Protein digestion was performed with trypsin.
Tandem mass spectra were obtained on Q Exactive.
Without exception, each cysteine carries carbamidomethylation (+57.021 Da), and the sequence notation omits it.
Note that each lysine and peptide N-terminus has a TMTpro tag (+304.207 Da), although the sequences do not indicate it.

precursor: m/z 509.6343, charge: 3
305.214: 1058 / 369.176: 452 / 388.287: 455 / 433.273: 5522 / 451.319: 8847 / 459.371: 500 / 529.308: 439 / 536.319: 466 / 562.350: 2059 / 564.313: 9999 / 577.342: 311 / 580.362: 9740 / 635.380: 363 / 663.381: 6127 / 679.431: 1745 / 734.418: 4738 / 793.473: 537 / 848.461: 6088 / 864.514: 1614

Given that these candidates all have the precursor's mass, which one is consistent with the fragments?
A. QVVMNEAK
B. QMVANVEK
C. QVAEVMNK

Choice B (QMVANVEK).

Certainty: 99%
Peak annotations: b2 564.313; y2 580.362; y1 451.319; b3 663.381; b5 848.461; b1 433.273; b4 734.418; y2-H2O 562.350; y3 679.431; y5 864.514; whole tag 305.214; y4 793.473; a2 536.319; a3 635.380